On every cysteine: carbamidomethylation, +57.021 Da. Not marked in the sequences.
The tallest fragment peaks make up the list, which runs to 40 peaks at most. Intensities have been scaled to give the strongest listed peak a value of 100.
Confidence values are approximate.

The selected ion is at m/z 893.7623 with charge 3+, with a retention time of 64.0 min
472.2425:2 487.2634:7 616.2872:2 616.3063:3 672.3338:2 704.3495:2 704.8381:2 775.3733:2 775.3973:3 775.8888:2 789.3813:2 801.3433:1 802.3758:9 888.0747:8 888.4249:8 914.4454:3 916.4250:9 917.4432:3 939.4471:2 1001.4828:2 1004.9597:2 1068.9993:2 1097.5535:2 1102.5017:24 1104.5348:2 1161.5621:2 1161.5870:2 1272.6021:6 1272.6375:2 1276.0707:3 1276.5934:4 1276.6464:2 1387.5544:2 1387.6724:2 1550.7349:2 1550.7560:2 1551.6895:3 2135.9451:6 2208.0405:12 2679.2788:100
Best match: KDDIAEEISKYDGIWNWESPQR, confident
Mods: none; Molecular formula: C119H175N31O40; Cleavages seen: 11 of 21; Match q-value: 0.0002; Taxon: Drosophila melanogaster; Observed mass: 2678.265 Da; Order not fixed by the main ion series: D2-I4, E6-I8, K10-D12, G13-I14, S19-R22
What each peak is: 472.2425 [b4], 487.2634 [y4], 616.3063 [y5], 704.3495 [b12++], 789.3813 [b14++], 802.3758 [y6], 888.0747 [precursor-NH3+++], 914.4454 [b8], 916.4250 [y7], 939.4471 [b16++], 1001.4828 [b9], 1068.9993 [y17++], 1102.5017 [y8], 1104.5348 [y18++], 1272.6021 [y10], 1276.0707 [y21++], 2208.0405 [y18], 2679.2788 [precursor]

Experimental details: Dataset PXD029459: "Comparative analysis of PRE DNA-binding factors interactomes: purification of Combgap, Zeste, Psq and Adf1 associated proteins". Derived from Drosophila melanogaster. Sample conditions: strain: S2 cells; material: nuclear extract; extract: immunoprecipitation eluate. The peptides result from digestion with trypsin. Spectrometer: Orbitrap Fusion Lumos.